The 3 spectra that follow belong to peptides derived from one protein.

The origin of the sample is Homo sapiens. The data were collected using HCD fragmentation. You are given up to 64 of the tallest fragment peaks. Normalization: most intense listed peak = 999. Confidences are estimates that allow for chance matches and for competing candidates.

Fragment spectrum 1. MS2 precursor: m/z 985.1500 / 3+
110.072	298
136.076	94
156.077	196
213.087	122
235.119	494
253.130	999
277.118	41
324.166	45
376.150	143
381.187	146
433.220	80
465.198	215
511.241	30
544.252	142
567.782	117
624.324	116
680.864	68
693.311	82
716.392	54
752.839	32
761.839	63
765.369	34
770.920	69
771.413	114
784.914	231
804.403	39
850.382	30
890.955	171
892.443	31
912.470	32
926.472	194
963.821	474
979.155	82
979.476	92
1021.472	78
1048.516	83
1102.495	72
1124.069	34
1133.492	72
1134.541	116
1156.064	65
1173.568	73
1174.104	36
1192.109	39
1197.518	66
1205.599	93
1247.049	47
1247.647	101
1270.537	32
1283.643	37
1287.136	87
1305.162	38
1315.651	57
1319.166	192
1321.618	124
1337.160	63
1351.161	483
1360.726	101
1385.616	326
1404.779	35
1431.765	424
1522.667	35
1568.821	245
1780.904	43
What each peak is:
156.077: y1+ +H
253.130: y2+ +P
324.166: y3+ +A
381.187: y4+ +G
544.252: y5+ +Y
1102.495: y10+
1385.616: y13+ +PDA
693.311: y13++
1522.667: y14+ +H
761.839: y14++
277.118: b2+ +FE
433.220: b3+ +R
1021.472: b8+
511.241: b8++
567.782: b9++ +I
1247.647: b10+ +L
624.324: b10++
1360.726: b11+ +L
680.864: b11++
1431.765: b12+ +A
716.392: b12++
1568.821: b13+ +H
784.914: b13++
1780.904: b15+ +PD
890.955: b15++
926.472: b16++ +A
1048.516: b18++ +PM[Oxidation]
1156.064: b20++ +SQ
1205.599: b21++ +V
1287.136: b22++ +Y
1315.651: b23++ +G
1351.161: b24++ +A
235.119: y2-H2O+
1321.618: y13-CH4SO+
752.839: y14-H2O++
963.821: precursor-CH4SO+++
979.155: precursor-H2O+++
979.476: precursor-NH3+++
213.087: internal PD
110.072: imm(H)
136.076: imm(Y)
Best candidate: FERPQYAEILLAHPDAPM[Oxidation]SQVYGAPH
Assignment confidence: 0.99

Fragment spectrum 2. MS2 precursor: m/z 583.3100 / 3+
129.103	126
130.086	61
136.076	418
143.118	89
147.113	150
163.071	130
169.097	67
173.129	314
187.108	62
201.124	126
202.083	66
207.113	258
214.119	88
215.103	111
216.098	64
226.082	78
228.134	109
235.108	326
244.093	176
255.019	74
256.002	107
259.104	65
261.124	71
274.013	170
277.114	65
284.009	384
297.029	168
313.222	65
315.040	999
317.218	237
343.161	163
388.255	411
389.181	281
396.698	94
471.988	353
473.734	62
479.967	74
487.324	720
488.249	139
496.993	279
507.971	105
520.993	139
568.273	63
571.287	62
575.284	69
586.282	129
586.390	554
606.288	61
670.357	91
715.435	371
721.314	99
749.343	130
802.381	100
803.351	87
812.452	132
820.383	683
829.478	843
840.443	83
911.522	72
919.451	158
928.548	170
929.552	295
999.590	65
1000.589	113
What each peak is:
147.113: y1+ +K
317.218: y3+ +GI
388.255: y4+ +A
487.324: y5+ +V
586.390: y6+ +V
715.435: y7+ +E
829.478: y8+ +N
928.548: y9+ +V
999.590: y10+ +A
215.103: b2+ +VD
586.282: b5+ +NKE
749.343: b6+ +Y
820.383: b7+ +A
919.451: b8+ +V
129.103: y1-H2O+
130.086: y1-NH3+
812.452: y8-NH3+
911.522: y9-NH3+
568.273: b5-H2O+
803.351: b7-NH3+
187.108: a2+
207.113: internal YA-CO
214.119: internal VN
216.098: internal NE-CO
226.082: internal NE-H2O
228.134: internal VAG
235.108: internal YA
244.093: internal NE
343.161: internal VNE
136.076: imm(Y)
Best candidate: VDNKEYAVNEVVAGIK
Assignment confidence: 0.90

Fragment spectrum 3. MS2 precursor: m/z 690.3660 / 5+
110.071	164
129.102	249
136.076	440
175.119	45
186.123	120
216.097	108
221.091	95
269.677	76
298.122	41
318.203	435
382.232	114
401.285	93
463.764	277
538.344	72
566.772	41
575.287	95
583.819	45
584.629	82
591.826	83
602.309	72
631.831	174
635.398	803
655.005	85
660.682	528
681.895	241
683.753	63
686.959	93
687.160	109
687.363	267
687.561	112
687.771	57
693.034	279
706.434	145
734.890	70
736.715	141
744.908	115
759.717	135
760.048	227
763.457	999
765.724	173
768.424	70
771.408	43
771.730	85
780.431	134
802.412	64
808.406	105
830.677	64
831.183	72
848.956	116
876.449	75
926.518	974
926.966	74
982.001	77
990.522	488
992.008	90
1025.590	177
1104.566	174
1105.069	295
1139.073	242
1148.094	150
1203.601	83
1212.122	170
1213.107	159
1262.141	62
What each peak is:
175.119: y1+ +R
401.285: y3+ +LL
538.344: y4+ +H
269.677: y4++
635.398: y5+ +P
318.203: y5++
706.434: y6+ +A
763.457: y7+ +G
382.232: y7++
926.518: y8+ +Y
463.764: y8++
1025.590: y9+ +V
734.890: y13++
876.449: y16++ +PDA
584.629: y16+++
575.287: b9++
631.831: b10++ +I
744.908: b12++ +LL
780.431: b13++ +A
848.956: b14++ +H
990.522: b17++ +PDA
660.682: b17+++
693.034: b18+++ +P
1104.566: b19++ +M
736.715: b19+++
1148.094: b20++ +S
765.724: b20+++
1212.122: b21++ +Q
808.406: b21+++
566.772: b9-NH3++
982.001: b17-NH3++
1139.073: b20-H2O++
1203.601: b21-NH3++
686.959: precursor-NH3^5
216.097: internal SQ
221.091: internal YG
110.071: imm(H)
136.076: imm(Y)
687.160: precursor-NH3^5 isotope
687.363: precursor-NH3^5 2nd isotope
687.561: precursor-NH3^5 3rd isotope
1105.069: b19++ isotope
Best candidate: KFERPQYAEILLAHPDAPMSQVYGAPHLLR
Assignment confidence: 0.99

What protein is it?
Mortality factor 4-like protein 2 (MORF4L2, Q15014).

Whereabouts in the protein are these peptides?
VDNKEYAVNEVVAGIK (172-187), KFERPQYAEILLAHPDAPMSQVYGAPHLLR (201-230), FERPQYAEILLAHPDAPMSQVYGAPH (202-227).

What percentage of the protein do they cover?
Residue count: 46 covered of 288 total (16%).